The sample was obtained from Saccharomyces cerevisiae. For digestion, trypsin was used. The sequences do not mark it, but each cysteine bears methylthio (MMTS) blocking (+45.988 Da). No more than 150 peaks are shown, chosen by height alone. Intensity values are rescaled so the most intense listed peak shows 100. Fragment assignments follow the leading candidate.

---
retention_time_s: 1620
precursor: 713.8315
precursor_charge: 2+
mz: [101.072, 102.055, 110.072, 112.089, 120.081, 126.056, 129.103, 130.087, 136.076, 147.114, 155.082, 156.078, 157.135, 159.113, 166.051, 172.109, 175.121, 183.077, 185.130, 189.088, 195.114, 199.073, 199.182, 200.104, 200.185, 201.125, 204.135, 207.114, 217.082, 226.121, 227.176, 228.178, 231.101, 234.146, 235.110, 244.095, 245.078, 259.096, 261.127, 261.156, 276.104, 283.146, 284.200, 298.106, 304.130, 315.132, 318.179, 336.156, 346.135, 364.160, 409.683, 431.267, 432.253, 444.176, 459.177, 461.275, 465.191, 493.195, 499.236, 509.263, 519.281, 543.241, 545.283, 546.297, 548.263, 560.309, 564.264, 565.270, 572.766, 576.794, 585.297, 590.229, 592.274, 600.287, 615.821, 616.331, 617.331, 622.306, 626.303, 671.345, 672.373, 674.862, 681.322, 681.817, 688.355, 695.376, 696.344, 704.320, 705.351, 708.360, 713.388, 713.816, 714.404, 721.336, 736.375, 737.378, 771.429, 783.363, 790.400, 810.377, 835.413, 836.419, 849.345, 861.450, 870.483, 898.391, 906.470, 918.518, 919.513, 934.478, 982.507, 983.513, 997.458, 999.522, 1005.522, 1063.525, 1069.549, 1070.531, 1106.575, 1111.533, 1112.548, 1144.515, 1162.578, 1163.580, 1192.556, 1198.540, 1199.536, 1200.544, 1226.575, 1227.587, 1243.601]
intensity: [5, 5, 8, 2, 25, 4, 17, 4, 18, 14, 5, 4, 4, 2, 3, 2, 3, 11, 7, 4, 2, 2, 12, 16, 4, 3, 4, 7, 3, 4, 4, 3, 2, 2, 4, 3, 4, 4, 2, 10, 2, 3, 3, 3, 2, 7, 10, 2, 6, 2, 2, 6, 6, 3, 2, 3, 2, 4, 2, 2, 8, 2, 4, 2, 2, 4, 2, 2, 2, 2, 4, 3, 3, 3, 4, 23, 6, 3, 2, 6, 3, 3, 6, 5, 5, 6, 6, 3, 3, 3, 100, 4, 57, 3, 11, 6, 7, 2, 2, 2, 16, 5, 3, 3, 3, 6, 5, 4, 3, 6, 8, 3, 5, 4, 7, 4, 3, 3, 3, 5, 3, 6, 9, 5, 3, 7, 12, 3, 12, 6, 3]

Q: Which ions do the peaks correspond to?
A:
- 101.072: immonium Q
- 102.055: immonium E
- 120.081: immonium F
- 129.103: y1-H2O
- 130.087: y1-NH3
- 147.114: y1
- 207.114: a2
- 235.110: b2
- 261.156: y2
- 318.179: y3
- 336.156: a3
- 346.135: b3-H2O
- 364.160: b3
- 409.683: y7-NH3++
- 431.267: y4
- 493.195: b4
- 560.309: y5
- 592.274: b5
- 671.345: y6-NH3
- 688.355: y6
- 835.413: y7
- 836.419: y7 13C
- 849.345: b7-H2O
- 934.478: y8
- 999.522: y9-CH4SO
- 1063.525: y9
- 1192.556: y10

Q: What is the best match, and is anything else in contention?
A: FSEEVM[Oxidation]QEIGNK
Conf.: very strong
Next best: nothing close

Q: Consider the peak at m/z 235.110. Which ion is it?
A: m/z 235.110 is due to b2, that is, the first 2 residues (FS), charge 1+.

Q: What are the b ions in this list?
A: b2, b3, b4 and b5.

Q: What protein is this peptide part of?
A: Mitochondrial translation factor 2 (MTF2, P10849), residues 193 to 204.